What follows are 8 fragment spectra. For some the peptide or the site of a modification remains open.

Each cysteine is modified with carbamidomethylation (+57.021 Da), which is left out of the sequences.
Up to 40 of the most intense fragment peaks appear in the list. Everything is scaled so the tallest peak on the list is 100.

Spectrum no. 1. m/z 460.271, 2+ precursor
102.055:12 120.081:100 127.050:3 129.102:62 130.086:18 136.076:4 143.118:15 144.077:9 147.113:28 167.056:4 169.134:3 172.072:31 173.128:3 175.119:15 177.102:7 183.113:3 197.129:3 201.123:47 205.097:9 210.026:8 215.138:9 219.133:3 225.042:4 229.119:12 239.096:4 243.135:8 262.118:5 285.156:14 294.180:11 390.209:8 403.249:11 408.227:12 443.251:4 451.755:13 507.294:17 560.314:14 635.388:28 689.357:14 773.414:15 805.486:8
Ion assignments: 147.113 -> y1, 294.180 -> y2, 408.227 -> y3, 507.294 -> y4, 635.388 -> y5, 805.486 -> y7, 403.249 -> y7^2, 172.072 -> b2, 285.156 -> b3, 129.102 -> y1-H2O, 130.086 -> y1-NH3, 144.077 -> a2, 451.755 -> precursor-NH3^2, 262.118 -> int(NF), 120.081 -> immonium F
Possible sequences:
- NGIKVNFK: 99%
Residues the ladder does not order: none

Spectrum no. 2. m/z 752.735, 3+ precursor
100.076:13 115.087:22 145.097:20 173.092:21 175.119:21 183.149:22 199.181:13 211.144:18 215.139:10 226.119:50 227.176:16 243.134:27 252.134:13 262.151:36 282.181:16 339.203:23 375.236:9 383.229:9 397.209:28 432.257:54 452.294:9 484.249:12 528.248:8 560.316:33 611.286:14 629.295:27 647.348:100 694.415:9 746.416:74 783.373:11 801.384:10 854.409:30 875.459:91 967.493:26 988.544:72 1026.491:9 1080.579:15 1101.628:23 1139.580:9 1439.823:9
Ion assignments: 175.119 -> y1, 262.151 -> y2, 375.236 -> y3, 432.257 -> y4, 560.316 -> y5, 647.348 -> y6, 746.416 -> y7, 875.459 -> y8, 988.544 -> y9, 1101.628 -> y10, 1439.823 -> y13, 173.092 -> b2, 383.229 -> b4, 252.134 -> b3-H2O, 145.097 -> a2, 183.149 -> int(PL-CO), 199.181 -> int(LL-CO), 211.144 -> int(PL), 215.139 -> int(LE-CO), 226.119 -> int(PQ), 227.176 -> int(LL), 243.134 -> int(LE), 282.181 -> int(PLA), 339.203 -> int(PQL), 397.209 -> int(PLAD), 694.415 -> int(PQLLLE)
Possible sequences:
- ATPLADM[+15.9949]TPQLLLEVSQGLSR: 98%
Residues the ladder does not order: A1-T2, P3-L4, A5-T8, P9-L11

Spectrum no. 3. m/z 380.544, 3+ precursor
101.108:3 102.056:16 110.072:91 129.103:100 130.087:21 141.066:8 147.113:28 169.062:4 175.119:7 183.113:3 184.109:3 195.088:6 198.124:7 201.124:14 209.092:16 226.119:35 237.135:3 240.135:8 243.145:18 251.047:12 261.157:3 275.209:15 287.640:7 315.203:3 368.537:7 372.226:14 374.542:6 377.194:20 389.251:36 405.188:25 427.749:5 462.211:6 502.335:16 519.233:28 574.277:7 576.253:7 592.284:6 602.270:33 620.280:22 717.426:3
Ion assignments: 147.113 -> y1, 275.209 -> y2, 389.251 -> y3, 502.335 -> y4, 717.426 -> y7, 427.749 -> y8^2, 129.103 -> y1-H2O, 130.087 -> y1-NH3, 372.226 -> y3-NH3, 169.062 -> b2-H2O, 405.188 -> b4-H2O, 462.211 -> b5-H2O, 519.233 -> b6-H2O, 620.280 -> b7-H2O, 102.056 -> a1, 374.542 -> precursor-H2O^3, 195.088 -> int(HG), 237.135 -> int(VH), 243.145 -> int(NK), 101.108 -> immonium K, 110.072 -> immonium H
Possible sequences:
- EGVHGGTLNKK: 99%
Residues the ladder does not order: E1-V3, G5-T7

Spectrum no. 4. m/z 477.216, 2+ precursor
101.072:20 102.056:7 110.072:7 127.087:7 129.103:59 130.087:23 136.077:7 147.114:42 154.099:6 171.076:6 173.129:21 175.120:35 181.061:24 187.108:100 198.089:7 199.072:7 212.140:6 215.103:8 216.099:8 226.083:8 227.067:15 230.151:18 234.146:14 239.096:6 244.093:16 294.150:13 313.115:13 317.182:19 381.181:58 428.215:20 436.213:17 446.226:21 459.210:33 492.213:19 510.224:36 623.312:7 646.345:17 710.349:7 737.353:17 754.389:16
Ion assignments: 147.114 -> y1, 294.150 -> y2, 381.181 -> y3, 510.224 -> y4, 623.312 -> y5, 710.349 -> y6, 244.093 -> b2, 129.103 -> y1-H2O, 130.087 -> y1-NH3, 230.151 -> y2-CH4SO, 317.182 -> y3-CH4SO, 446.226 -> y4-CH4SO, 492.213 -> y4-H2O, 646.345 -> y6-CH4SO, 226.083 -> b2-H2O, 227.067 -> b2-NH3, 313.115 -> b3-H2O, 101.072 -> a1, 216.099 -> a2, 102.056 -> immonium E
Possible sequences:
- QDSLESM[+15.9949]K: 99%
Residues the ladder does not order: Q1-D2

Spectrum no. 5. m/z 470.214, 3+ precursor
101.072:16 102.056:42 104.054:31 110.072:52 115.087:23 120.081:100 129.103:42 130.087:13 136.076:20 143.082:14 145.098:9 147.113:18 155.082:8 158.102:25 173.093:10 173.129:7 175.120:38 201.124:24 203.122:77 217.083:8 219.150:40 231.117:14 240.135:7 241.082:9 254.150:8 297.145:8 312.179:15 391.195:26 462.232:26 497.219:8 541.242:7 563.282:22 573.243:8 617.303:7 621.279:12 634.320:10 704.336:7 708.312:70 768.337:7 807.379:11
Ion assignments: 175.120 -> y1, 768.337 -> y7, 617.303 -> y6-CH4SO, 704.336 -> y7-CH4SO, 573.243 -> y10-NH3^2, 219.150 -> a2, 101.072 -> immonium Q, 102.056 -> immonium E, 104.054 -> immonium M, 110.072 -> immonium H, 120.081 -> immonium F
Possible sequences:
- FVQEHSSSQGM[+15.9949]R: 60%
- another sequence or form: 40%

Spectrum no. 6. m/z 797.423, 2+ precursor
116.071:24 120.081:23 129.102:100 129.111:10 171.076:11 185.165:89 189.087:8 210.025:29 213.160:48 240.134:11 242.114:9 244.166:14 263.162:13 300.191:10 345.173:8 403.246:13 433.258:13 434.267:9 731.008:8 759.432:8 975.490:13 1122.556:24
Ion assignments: 116.071 -> y1, 244.166 -> y2, 975.490 -> y9, 1122.556 -> y10, 213.160 -> b2, 300.191 -> b3, 185.165 -> a2, 171.076 -> int(ST-H2O), 189.087 -> int(ST), 120.081 -> immonium F
Possible sequences:
- VLSTAFDSVLTSEKP: 90%
Residues the ladder does not order: V1-L2, T4-A5, D7-E13

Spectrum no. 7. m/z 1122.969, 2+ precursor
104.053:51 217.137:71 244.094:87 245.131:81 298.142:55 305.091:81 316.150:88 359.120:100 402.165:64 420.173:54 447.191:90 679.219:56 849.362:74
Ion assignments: 420.173 -> y4, 245.131 -> b2, 447.191 -> b4, 849.362 -> b8, 402.165 -> y4-H2O, 217.137 -> a2, 244.094 -> int(DQ), 298.142 -> int(ISD-H2O), 305.091 -> int(GCS), 316.150 -> int(ISD), 359.120 -> int(DQD), 104.053 -> immonium M
Possible sequences:
- MISDISSDIEALGCSMDQDSA: 60%
- another sequence or form: 40%

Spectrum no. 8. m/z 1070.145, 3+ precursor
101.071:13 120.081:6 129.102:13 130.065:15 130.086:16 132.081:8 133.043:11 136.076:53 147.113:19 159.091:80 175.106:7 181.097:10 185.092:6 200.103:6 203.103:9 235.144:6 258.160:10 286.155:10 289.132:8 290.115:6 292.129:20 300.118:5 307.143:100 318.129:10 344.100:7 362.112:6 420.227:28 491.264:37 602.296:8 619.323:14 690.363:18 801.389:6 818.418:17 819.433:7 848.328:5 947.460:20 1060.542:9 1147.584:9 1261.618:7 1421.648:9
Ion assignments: 147.113 -> y1, 307.143 -> y2, 420.227 -> y3, 491.264 -> y4, 619.323 -> y5, 690.363 -> y6, 818.418 -> y7, 947.460 -> y8, 1060.542 -> y9, 1147.584 -> y10, 1261.618 -> y11, 1421.648 -> y12, 203.103 -> b2, 318.129 -> b3, 848.328 -> b8, 129.102 -> y1-H2O, 130.086 -> y1-NH3, 289.132 -> y2-H2O, 290.115 -> y2-NH3, 602.296 -> y5-NH3, 801.389 -> y7-NH3, 185.092 -> b2-H2O, 300.118 -> b3-H2O, 175.106 -> a2, 200.103 -> int(QA), 258.160 -> int(WV-CO), 286.155 -> int(WV), 292.129 -> int(YQ), 344.100 -> int(CNS-H2O), 362.112 -> int(CNS), 101.071 -> immonium Q, 133.043 -> immonium C(cam), 136.076 -> immonium Y, 159.091 -> immonium W
Possible sequences:
- TTDASNEEYSLWVYQCNSLEQAQAICK: 99%
Residues the ladder does not order: A4-E8, Y9-Q15

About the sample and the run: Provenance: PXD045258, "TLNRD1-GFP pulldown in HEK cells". organism=Homo sapiens. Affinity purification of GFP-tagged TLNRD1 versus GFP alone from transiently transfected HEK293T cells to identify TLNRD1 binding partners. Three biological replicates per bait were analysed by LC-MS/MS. The protease here was trypsin. The fragmentation method was HCD, and the measurements were made on Orbitrap Fusion Lumos.